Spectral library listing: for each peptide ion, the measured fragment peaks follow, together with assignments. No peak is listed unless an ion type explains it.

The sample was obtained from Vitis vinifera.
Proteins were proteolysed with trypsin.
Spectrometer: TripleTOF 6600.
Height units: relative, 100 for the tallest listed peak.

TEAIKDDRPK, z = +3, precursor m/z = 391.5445
(102.055) 8 [imm E]
(129.102) 39 [y1-H2O]
(203.104) 40 [a2]
(226.153) 5 [y2-H2O]
(231.098) 25 [b2]
(244.165) 5 [y2]
(258.150) 31 [y4^2]
(371.199) 5 [y6-NH3^2]
(379.709) 10 [y6^2]
(385.542) 37 [prec-H2O^3]
(400.269) 8 [y3]
(436.258) 8 [y7^2]
(471.771) 100 [y8^2]
(515.284) 8 [y4]
(527.291) 5 [y9-H2O^2]
(536.297) 16 [y9^2]
(612.308) 11 [y5-H2O]
(630.325) 25 [y5]
(658.337) 10 [b6]
(758.430) 26 [y6]
Probability correct: 90%

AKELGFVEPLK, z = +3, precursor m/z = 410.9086
(120.080) 34 [imm F]
(147.111) 29 [y1]
(183.148) 8 [internal PL-CO]
(211.142) 8 [internal PL]
(229.119) 15 [internal VE]
(260.199) 8 [y2]
(304.163) 15 [internal GFV]
(323.684) 8 [b6^2]
(329.184) 8 [b3]
(340.185) 8 [internal EPL]
(357.250) 82 [y3]
(373.204) 8 [b7^2]
(447.225) 15 [internal ELGF]
(468.286) 97 [y4-H2O]
(486.280) 58 [b9^2]
(486.291) 66 [y4]
(499.293) 31 [b5]
(585.357) 100 [y5]
(618.368) 15 [a6]
(628.342) 8 [b6-H2O]
(646.362) 86 [b6]
(732.440) 8 [y6]
(745.420) 15 [b7]
(789.459) 15 [y7]
(874.440) 1 [b8]
Probability correct: 99%